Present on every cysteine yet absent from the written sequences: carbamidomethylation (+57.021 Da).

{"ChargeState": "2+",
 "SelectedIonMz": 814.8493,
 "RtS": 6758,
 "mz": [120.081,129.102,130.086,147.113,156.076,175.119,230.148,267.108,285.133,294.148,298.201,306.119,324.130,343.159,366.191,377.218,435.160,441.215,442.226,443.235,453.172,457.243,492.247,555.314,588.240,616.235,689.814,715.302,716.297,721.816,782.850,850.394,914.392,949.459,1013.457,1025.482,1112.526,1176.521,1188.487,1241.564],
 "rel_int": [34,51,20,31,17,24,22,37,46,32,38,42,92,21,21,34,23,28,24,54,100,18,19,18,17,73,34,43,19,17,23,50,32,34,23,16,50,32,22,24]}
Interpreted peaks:
120.081 → imm F
129.102 → y1-18
130.086 → y1-17
147.113 → y1
230.148 → y2-64
267.108 → internal-HE
294.148 → y2
306.119 → b3-18
324.130 → b3
377.218 → y3-64
435.160 → b4-18
441.215 → y3
453.172 → b4
492.247 → y4-64
588.240 → a5
616.235 → b5
689.814 → y11-64^2+
715.302 → b6
721.816 → y11^2+
782.850 → precursor-64^2+
850.394 → y7-64
914.392 → y7
949.459 → y8-64
1013.457 → y8
1112.526 → y9-64
1176.521 → y9
1188.487 → b10
1241.564 → y10-64
First choice: ADHEYVTQEDFM[+15.9949]K
Conf.: 99%
Formula: C70H101N17O26S; Calculated mass: 1627.6824 Da; Explained intensity: 77%; Species: Danio rerio

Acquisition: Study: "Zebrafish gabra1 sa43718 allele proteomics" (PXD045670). Sample organism: Danio rerio. TCA precipitation, PreOmics iST tryptic digestion, C18 nanoLC (180 min gradient), Q Exactive Plus DDA top10 positive mode, label-free spectral counts. Sample details: material: whole brain homogenate. Protein cleavage by trypsin.